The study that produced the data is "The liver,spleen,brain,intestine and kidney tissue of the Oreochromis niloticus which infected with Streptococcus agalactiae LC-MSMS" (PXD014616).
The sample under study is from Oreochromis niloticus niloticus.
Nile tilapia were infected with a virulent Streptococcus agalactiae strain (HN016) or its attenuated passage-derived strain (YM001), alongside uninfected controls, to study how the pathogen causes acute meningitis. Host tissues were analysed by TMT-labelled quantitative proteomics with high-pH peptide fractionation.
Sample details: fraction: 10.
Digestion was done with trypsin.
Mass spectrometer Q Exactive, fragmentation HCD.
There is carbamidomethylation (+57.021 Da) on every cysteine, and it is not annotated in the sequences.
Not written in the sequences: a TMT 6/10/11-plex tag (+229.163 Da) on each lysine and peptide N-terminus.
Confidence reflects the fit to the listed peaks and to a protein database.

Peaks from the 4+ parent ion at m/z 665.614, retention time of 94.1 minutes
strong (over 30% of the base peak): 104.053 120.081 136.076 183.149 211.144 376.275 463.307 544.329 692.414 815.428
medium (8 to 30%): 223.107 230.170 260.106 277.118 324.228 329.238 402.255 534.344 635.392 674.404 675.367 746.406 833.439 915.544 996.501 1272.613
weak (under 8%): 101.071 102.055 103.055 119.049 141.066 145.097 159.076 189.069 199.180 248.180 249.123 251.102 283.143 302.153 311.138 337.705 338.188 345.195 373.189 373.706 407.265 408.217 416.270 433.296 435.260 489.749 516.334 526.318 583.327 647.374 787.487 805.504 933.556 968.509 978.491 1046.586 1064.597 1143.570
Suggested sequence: VSQMASYFEPLIMGAIGTASK
Confidence: 99%
PTMs: only the fixed ones | Cleavages seen: 17 of 20 | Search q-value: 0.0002 | From protein: Talin 1 (TLN1, I3K0F0) | Residues: 1739-1759 | Observed mass: 2658.427 Da
Peak identities: 101.071: immonium Q | 102.055: immonium E | 104.053: immonium M | 120.081: immonium F | 136.076: immonium Y | 141.066: AS-H2O internal | 159.076: AS internal | 183.149: PL-CO internal | 189.069: MG internal | 211.144: PL internal | 223.107: SY-CO internal | 230.170: tag ion | 249.123: FE-CO internal | 251.102: SY internal | 260.106: QM internal | 277.118: FE internal | 283.143: YF-CO internal | 302.153: IMG internal | 311.138: YF internal | 324.228: PLI internal | 329.238: b1 | 337.705: y5-H2O++ | 373.189: IMGA internal | 376.275: y1 | 416.270: b2 | 463.307: y2 | 516.334: a3 | 526.318: b3-H2O | 534.344: y3 | 544.329: b3 | 583.327: PLIMGA internal | 635.392: y4 | 647.374: a4 | 674.404: y5-H2O | 675.367: b4 | 692.414: y5 | 746.406: b5 | 787.487: y6-H2O | 805.504: y6 | 815.428: b6-H2O | 833.439: b6 | 915.544: y8-H2O | 933.556: y8 | 968.509: a7 | 978.491: b7-H2O | 996.501: b7 | 1046.586: y9-H2O | 1064.597: y9 | 1143.570: b8 | 1272.613: b9